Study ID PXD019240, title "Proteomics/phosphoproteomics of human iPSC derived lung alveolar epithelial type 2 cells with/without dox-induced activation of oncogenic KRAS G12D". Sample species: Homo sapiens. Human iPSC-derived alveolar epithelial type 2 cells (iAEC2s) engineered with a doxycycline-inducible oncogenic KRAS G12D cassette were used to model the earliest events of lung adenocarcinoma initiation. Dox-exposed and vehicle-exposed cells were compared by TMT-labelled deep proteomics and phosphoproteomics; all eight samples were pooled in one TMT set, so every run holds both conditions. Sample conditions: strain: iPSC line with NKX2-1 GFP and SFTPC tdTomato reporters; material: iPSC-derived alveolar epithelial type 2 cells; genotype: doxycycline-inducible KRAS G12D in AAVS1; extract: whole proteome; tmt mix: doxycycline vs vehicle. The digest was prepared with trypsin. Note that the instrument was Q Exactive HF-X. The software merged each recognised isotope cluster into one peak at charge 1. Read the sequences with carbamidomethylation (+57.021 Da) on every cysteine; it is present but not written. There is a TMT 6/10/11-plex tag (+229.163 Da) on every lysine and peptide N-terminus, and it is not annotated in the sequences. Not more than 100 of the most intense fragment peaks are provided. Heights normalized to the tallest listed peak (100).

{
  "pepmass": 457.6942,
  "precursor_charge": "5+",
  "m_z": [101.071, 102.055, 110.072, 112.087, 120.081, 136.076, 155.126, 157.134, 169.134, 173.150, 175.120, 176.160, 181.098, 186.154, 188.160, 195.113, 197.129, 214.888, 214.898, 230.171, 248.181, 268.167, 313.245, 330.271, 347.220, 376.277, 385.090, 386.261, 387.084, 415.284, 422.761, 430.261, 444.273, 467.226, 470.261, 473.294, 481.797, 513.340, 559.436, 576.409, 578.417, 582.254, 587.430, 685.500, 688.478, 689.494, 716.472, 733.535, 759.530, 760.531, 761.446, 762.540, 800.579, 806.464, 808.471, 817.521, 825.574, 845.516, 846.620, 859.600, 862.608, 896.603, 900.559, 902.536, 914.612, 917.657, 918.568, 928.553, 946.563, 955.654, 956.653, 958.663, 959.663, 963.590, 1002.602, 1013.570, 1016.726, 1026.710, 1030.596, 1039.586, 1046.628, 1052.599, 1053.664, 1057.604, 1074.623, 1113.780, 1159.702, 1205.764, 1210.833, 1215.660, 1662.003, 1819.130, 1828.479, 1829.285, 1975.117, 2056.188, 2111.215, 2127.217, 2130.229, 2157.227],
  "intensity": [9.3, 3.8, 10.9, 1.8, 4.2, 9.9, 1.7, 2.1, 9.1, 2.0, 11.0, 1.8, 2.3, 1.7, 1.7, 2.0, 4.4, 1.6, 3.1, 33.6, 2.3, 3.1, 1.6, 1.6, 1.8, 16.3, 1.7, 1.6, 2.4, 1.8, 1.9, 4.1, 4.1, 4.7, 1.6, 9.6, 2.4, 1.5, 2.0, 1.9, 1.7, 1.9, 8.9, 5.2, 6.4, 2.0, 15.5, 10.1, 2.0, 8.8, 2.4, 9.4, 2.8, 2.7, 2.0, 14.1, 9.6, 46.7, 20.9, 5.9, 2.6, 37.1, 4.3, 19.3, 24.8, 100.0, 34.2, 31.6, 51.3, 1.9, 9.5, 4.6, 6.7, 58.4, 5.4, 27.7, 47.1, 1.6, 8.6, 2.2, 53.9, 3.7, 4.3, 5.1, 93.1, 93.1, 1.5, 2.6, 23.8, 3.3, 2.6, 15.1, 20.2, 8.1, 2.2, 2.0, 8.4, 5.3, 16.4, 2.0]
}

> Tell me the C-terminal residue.
Lysine (K)

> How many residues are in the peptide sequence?
The peptide is 12 residues long.

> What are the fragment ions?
[(101.071, "imm Q"), (102.055, "imm E"), (169.134, "PV-CO internal"), (195.113, "PP internal"), (197.129, "PV internal"), (230.171, "whole tag"), (268.167, "PVA internal"), (376.277, "y1"), (559.436, "a1"), (587.430, "b1"), (688.478, "a2"), (716.472, "b2"), (733.535, "y2"), (817.521, "a3"), (845.516, "b3"), (846.620, "y3"), (917.657, "y4"), (918.568, "a4"), (928.553, "b4-H2O"), (946.563, "b4"), (1016.726, "y5"), (1046.628, "a5"), (1057.604, "b5-NH3"), (1074.623, "b5"), (1113.780, "y6"), (1210.833, "y7")]

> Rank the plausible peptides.
KEETQPPVALKK (0.99)

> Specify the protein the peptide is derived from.
SERPINE1 mRNA-binding protein 1 (SERBP1, Q8NC51), residues 92 to 103.

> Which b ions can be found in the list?
b1, b2, b3, b4 and b5.

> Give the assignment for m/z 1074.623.
For m/z 1074.623, the assignment is b5: the first 5 residues (KEETQ), charge 1+.